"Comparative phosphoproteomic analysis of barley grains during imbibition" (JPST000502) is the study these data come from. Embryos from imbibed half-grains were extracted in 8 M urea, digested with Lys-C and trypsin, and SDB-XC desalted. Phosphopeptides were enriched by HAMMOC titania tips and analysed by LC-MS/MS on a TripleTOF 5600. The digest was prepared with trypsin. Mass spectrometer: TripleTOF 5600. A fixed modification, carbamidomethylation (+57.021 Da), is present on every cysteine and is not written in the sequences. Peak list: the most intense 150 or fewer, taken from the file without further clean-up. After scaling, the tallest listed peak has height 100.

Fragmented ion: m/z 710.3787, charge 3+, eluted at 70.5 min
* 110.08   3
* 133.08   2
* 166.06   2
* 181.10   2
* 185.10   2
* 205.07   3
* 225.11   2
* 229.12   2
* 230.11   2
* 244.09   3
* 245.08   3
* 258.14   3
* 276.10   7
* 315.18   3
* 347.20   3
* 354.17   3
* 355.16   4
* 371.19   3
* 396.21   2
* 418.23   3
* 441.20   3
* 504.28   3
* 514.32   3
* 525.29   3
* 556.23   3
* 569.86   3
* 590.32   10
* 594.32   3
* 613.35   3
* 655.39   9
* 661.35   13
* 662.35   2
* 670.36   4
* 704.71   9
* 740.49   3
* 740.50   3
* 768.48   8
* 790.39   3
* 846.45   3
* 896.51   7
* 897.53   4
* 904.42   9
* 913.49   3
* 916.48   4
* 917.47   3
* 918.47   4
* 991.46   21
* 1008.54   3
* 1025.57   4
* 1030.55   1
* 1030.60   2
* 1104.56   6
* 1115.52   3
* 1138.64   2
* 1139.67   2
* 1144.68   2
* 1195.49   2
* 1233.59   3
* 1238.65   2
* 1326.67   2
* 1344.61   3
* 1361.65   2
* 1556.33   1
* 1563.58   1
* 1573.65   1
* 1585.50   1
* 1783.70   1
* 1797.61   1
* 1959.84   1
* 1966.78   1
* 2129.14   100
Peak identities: 244.09 int NE | 258.14 y2-18 | 347.20 y3 | 371.19 int EQI | 418.23 y4 | 504.28 b8-18^2 | 590.32 y6 | 613.35 b10^2 | 655.39 b5 | 661.35 y7 | 662.35 y7 13C | 670.36 b11^2 | 704.71 precursor-17^3 | 768.48 b6 | 790.39 y8 | 896.51 b7 | 904.42 y9 | 918.47 b17-18^2 | 991.46 y10 | 1008.54 b8-17 | 1025.57 b8 | 1104.56 y11 | 1138.64 b9 | 1233.59 y12 | 1344.61 y13-17 | 1361.65 y13
Rank 1: KREQILQELSNEATAAAEK, very strong
Error: +0.9 ppm; Share of listed intensity explained: 42%; Precursor neutral mass: 2128.114 Da; Residues the ladder does not order: K1-I5, T14-A15, A17-K19